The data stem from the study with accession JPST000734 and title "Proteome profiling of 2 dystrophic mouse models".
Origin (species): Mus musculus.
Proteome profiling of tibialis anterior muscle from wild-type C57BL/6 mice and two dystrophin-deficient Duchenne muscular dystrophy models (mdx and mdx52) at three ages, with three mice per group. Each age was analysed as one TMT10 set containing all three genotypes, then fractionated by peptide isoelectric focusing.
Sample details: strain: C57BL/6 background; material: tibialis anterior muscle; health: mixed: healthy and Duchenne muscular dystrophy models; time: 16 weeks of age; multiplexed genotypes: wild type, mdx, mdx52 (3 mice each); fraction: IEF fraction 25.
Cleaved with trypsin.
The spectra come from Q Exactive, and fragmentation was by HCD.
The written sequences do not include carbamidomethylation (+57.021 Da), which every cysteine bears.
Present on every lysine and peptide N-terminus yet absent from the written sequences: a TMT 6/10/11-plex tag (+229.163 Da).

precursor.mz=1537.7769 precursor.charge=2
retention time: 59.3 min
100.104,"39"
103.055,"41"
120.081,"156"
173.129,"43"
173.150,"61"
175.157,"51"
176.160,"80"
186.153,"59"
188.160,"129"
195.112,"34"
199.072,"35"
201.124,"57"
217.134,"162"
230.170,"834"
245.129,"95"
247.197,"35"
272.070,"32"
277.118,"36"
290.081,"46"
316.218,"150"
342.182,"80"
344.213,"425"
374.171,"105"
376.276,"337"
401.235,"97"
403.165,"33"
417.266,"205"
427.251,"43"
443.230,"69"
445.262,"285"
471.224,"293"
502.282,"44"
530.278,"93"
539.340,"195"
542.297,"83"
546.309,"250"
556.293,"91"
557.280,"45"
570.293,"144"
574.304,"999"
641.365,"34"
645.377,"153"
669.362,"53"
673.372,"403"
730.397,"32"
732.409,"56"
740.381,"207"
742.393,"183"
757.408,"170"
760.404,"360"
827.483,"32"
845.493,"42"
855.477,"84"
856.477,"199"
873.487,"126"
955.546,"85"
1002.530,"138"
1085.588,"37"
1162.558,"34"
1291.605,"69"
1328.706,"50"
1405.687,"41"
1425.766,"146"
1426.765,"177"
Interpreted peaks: 574.30 is b(3)+; 230.17 is whole tag; 344.21 is b(1)+; 673.37 is b(4)+; 760.40 is b(5)+; 376.28 is y(1)+; 471.22 is internal PPFE; 445.26 is b(2)+; 546.31 is a(3)+; 740.38 is y(3)-NH3+; 417.27 is a(2)+; 856.48 is y(4)+; 539.34 is y(2)+; 742.39 is b(5)-H2O+; 1426.77 is y(9)+ 13C; 757.41 is y(3)+; 217.13 is internal PF-CO; 120.08 is Imm-F; 645.38 is a(4)+; 316.22 is a(1)+; 1425.77 is y(9)+; 570.29 is internal PPFEV; 1002.53 is b(7)+; 873.49 is b(6)+; 374.17 is internal PFE; 245.13 is internal PF; 556.29 is b(3)-H2O+; 955.55 is y(5)+; 855.48 is b(6)-H2O+; 342.18 is internal PPF; 443.23 is internal TPPF; 1291.61 is b(9)+; 201.12 is internal SL; 732.41 is a(5)+; 669.36 is internal PPFEVV; 1328.71 is y(8)+; 290.08 is internal EC; 557.28 is b(3)-NH3+; 173.13 is internal SL-CO; 427.25 is b(2)-H2O+; 845.49 is a(6)+; 277.12 is internal FE; 1162.56 is b(8)+; 195.11 is internal PP; 403.17 is internal LEC; 272.07 is internal EC-H2O
Best hit: NTEVSLECELSGTPPFEVVW[Dioxidation]YK
Conf.: 90%
Could also be: none
Modified residues: dioxidation on W20; Elemental formula: C133[13C]8H214N28[15N]2O44S; Calculated mass: 3073.5360 Da; Precursor error: +1.1 ppm; Protein's organism: Mus musculus; Residues whose order the peaks leave open: L10-T13, P15-E17